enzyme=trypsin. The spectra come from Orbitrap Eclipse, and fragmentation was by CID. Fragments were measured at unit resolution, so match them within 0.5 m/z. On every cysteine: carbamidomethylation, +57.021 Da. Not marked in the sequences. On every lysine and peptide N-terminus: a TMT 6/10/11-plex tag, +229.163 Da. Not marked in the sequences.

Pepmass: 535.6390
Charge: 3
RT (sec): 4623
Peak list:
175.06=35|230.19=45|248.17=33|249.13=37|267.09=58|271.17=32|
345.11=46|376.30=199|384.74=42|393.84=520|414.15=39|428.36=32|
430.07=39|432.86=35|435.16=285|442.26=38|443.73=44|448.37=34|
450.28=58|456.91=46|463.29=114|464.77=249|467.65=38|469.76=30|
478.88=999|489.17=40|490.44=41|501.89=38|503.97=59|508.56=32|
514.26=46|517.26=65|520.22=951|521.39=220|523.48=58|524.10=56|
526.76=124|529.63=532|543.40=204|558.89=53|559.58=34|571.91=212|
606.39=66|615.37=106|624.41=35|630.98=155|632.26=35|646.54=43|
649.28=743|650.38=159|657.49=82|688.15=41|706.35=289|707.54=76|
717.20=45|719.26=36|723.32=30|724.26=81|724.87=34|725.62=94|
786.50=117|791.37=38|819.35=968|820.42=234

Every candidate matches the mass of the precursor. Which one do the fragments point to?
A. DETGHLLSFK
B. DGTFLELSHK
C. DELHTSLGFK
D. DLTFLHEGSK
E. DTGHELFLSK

Best fit: D

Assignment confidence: 0.99
Peaks accounted for:
b1+: 345.11
y1+: 376.30
y5++: 393.84
y6++: 450.28
y2+: 463.29
b6++: 478.88
y3+: 520.22
y3+ M+1: 521.39
precursor-H2O+++: 529.63
b7++: 543.40
b8++: 571.91
b9++: 615.37
y9++: 630.98
y4+: 649.28
y4+ M+1: 650.38
b4+: 706.35
b4+ M+1: 707.54
y5+: 786.50
b5+: 819.35
b5+ M+1: 820.42